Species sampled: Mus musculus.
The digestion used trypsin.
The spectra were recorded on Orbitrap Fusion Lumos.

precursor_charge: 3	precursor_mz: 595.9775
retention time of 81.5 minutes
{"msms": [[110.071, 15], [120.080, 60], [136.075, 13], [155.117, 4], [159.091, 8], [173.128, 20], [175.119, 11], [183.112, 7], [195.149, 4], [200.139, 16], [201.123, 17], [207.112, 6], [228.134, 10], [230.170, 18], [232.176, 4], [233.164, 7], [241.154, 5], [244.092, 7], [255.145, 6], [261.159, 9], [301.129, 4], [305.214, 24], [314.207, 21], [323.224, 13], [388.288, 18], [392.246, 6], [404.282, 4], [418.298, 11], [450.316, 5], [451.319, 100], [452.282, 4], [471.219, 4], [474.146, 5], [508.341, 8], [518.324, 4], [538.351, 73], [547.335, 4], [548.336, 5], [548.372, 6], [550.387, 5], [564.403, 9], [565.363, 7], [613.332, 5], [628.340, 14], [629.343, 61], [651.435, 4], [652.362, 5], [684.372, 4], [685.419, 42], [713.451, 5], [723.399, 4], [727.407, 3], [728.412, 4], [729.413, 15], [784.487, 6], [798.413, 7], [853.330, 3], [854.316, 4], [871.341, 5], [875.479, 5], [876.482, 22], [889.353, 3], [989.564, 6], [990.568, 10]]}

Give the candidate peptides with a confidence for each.
NLNEDDTSLVFSK(+304.21) - 0.99

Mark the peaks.
y(1) +K(+304.21) = 451.32; y(2) +S = 538.35; y(3) +F = 685.42; y(4) +V = 784.49; b(2) +NL = 228.13; b(4) +NE = 471.22; b(8) = 889.35; b(8)-H2O = 871.34; a(2) = 200.14; NEDD internal = 474.15; immonium F = 120.08; intact tag = 305.21

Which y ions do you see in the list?
y1, y2, y3 and y4.

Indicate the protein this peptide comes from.
Neurolysin, mitochondrial (Nln, Q91YP2), residues 205 to 217.

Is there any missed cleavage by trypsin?
None.